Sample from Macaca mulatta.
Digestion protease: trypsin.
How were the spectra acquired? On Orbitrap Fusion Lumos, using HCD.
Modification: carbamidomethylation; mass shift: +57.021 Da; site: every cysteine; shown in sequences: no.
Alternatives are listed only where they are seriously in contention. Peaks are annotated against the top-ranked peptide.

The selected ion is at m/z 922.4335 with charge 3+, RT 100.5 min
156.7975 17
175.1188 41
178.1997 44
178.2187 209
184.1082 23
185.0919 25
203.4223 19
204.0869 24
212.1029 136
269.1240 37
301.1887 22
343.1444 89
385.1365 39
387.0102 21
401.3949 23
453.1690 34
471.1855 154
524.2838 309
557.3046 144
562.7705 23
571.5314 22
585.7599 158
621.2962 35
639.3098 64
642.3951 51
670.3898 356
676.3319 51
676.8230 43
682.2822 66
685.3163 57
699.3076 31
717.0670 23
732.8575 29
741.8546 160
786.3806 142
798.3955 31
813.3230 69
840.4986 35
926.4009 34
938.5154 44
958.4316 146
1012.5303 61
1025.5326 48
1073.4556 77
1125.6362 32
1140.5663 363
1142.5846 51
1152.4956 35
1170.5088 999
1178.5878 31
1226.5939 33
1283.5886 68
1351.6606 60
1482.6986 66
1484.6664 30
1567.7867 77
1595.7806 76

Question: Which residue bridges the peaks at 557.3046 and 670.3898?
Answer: Peak-to-peak difference 113.0852; matches leucine or isoleucine (L/I), residue mass 113.0841.

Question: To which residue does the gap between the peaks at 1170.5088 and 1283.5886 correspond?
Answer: The spacing of 113.0798 matches leucine or isoleucine (L/I), whose residue mass is 113.0841.

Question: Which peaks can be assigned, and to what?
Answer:
y1+ 175.1188
PN-CO internal 184.1082
PN internal 212.1029
PGN internal 269.1240
PNM internal 343.1444
PDGD internal 385.1365
PGNSD internal 471.1855
y4+ 524.2838
b5+ 557.3046
y10++ 585.7599
y5-H2O+ 621.2962
y5+ 639.3098
a6+ 642.3951
b6+ 670.3898
b13++ 676.3319
y12-NH3++ 699.3076
b14-H2O++ 732.8575
b14++ 741.8546
y6+ 786.3806
b15++ 798.3955
b9+ 938.5154
y8+ 958.4316
b10+ 1025.5326
y9+ 1073.4556
b11+ 1140.5663
y10-H2O+ 1152.4956
y10+ 1170.5088
y11+ 1283.5886
b13+ 1351.6606
b14+ 1482.6986
a15+ 1567.7867
b15+ 1595.7806

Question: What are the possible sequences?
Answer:
1. GRTLEIPGNSDPNMIPDGDFN(deam)SYVR (prob. 99%)

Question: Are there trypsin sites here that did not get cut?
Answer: 1 skipped, after R2.